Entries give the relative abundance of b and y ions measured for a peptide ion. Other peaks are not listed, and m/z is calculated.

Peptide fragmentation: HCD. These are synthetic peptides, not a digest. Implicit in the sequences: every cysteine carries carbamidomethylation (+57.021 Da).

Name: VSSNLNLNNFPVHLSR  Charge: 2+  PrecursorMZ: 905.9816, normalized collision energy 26
175.119 <10.5> "y1"
262.151 <20.0> "y2"
375.235 <16.4> "y3"
501.267 <9.9> "b5"
512.294 <40.1> "y4"
615.310 <11.5> "b6"
708.415 <100.0> "y6"
728.394 <13.1> "b7"
812.931 <19.2> "y14^2"
842.437 <17.5> "b8"
855.484 <31.8> "y7"
969.526 <19.0> "y8"
1083.569 <48.6> "y9"
1103.548 <13.9> "b10"
1196.653 <36.7> "y10"
1310.696 <48.8> "y11"

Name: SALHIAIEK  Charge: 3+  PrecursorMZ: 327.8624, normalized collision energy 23
147.113 <18.9> "y1"
159.076 <17.9> "b2"
276.155 <12.8> "y2"
355.713 <100.0> "y6^2"
389.239 <12.1> "y3"
409.219 <10.6> "b4"
412.255 <82.1> "y7^2"
447.774 <52.0> "y8^2"
460.277 <30.9> "y4"
522.303 <3.9> "b5"
573.361 <48.7> "y5"
593.341 <6.5> "b6"
706.425 <1.8> "b7"
710.420 <23.0> "y6"

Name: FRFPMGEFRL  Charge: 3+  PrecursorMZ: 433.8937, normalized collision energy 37
132.102 <4.0> "y1"
226.126 <3.7> "b3^2"
288.203 <5.1> "y2"
304.177 <75.0> "b2"
435.271 <37.9> "y3"
451.245 <100.0> "b3"
548.298 <1.3> "b4"
564.314 <6.5> "y4"
576.803 <1.6> "y9^2"
621.336 <55.6> "y5"
679.338 <1.8> "b5"
736.360 <3.3> "b6"
752.376 <9.3> "y6"

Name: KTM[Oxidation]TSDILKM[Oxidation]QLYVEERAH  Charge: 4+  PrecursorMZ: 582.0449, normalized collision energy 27
156.077 <100.0> "y1"
256.632 <10.6> "y4^2"
321.154 <9.7> "y5^2"
370.688 <12.5> "y6^2"
452.220 <6.0> "y7^2"
474.916 <6.6> "b12^3"
512.258 <29.9> "y4"
549.296 <12.3> "y13^3"
562.293 <9.8> "b14^3"
565.265 <5.0> "b5"
641.300 <69.0> "y5"
646.309 <20.3> "y10^2"
655.328 <48.9> "b11^2"
680.292 <16.8> "b6"
699.343 <13.9> "y17^3"
710.356 <13.0> "y11^2"
711.870 <45.2> "b12^2"
724.034 <12.8> "b18^3"
733.026 <13.9> "y18^3"
740.369 <52.3> "y6"
793.402 <30.6> "b13^2"
903.432 <19.2> "y7"
906.460 <18.0> "b8"
907.457 <14.0> "b15^2"

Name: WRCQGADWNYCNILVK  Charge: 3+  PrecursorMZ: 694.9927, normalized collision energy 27
147.113 <70.5> "y1"
246.181 <25.5> "y2"
359.265 <22.3> "y3"
373.715 <9.2> "y6^2"
437.685 <28.7> "b7^2"
455.247 <20.8> "y7^2"
530.725 <18.9> "b8^2"
586.392 <27.1> "y5"
587.746 <20.5> "b9^2"
631.277 <11.7> "b4"
662.821 <10.3> "y10^2"
669.278 <11.7> "b10^2"
688.298 <14.6> "b5"
746.423 <66.0> "y6"
759.336 <26.2> "b6"
862.856 <12.5> "b13^2"
874.362 <100.0> "b7"
909.486 <76.9> "y7"
1023.529 <47.8> "y8"
1060.442 <30.0> "b8"
1174.485 <10.7> "b9"
1209.609 <11.2> "y9"

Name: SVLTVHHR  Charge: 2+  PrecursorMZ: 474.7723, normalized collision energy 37
175.119 <81.6> "y1"
187.108 <93.8> "b2"
274.656 <5.8> "y4^2"
312.178 <39.5> "y2"
325.180 <19.4> "y5^2"
381.722 <17.9> "y6^2"
449.237 <65.8> "y3"
548.305 <45.8> "y4"
649.353 <100.0> "y5"
762.437 <89.4> "y6"

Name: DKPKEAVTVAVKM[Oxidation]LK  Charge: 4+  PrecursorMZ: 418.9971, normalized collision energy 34
147.113 <100.0> "y1"
157.097 <8.6> "b4^3"
200.111 <2.8> "b5^3"
212.137 <8.8> "y5^3"
235.142 <5.6> "b4^2"
244.129 <43.4> "b2"
260.197 <30.6> "y2"
268.167 <10.3> "y4^2"
299.663 <20.6> "b5^2"
302.521 <1.8> "y8^3"
317.701 <25.3> "y5^2"
335.182 <14.8> "b6^2"
335.544 <2.3> "y9^3"
341.182 <4.0> "b3"
353.220 <85.1> "y6^2"
384.716 <11.3> "b7^2"
402.754 <54.0> "y7^2"
407.232 <61.1> "y3"
435.240 <18.8> "b8^2"
444.935 <8.7> "y12^3"
453.278 <87.1> "y8^2"
469.277 <8.5> "b4"
477.286 <78.1> "y13^3"
484.774 <7.5> "b9^2"
502.812 <28.1> "y9^2"
519.985 <4.3> "y14^3"
535.327 <67.1> "y4"
538.331 <24.8> "y10^2"
602.852 <18.2> "y11^2"
634.396 <39.3> "y5"
666.900 <16.1> "y12^2"
669.357 <9.6> "b6"
705.433 <73.7> "y6"
715.426 <2.7> "y13^2"
768.425 <7.9> "b7"
804.501 <17.6> "y7"
869.473 <10.1> "b8"
905.549 <15.6> "y8"
968.541 <2.6> "b9"
1039.578 <2.9> "b10"